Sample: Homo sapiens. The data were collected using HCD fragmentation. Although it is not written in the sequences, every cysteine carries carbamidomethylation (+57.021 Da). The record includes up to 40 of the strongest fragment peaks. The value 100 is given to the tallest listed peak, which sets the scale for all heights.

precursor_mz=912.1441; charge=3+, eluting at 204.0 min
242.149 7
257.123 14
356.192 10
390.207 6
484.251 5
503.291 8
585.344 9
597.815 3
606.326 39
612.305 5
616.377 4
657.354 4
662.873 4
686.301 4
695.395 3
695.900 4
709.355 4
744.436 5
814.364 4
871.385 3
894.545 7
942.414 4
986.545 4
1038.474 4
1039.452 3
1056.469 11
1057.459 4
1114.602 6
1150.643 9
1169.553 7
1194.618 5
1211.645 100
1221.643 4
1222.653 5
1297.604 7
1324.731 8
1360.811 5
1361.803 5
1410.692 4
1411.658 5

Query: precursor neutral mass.
That works out to 2733.410 Da: (m/z − 1.00728) × 3.

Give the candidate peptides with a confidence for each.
{"GAQVQQDGSGQIQIIPGANQQIITNR": "confident"}

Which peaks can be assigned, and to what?
QI internal (242.15), b3+ (257.12), b4+ (356.19), y3+ (390.21), b5+ (484.25), y4+ (503.29), y11-NH3++ (597.82), y11++ (606.33), b6+ (612.31), y5+ (616.38), y12++ (662.87), y6+ (744.44), b9+ (871.39), y8+ (986.55), b11-NH3+ (1039.45), b11+ (1056.47), y10+ (1114.60), b12+ (1169.55), y11-NH3+ (1194.62), y11+ (1211.65), b13+ (1297.60), y12+ (1324.73), b14+ (1410.69)

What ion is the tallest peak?
That's y11+ at m/z 1211.645, in other words the last 11 residues (PGANQQIITNR), charge 1+.

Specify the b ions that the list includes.
b3, b4, b5, b6, b9, b11, b12, b13 and b14.

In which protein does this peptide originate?
Transcription factor Sp1 (SP1, P08047), residues 193 to 218.

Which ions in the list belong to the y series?
y3, y4, y5, y6, y8, y10, y11 and y12.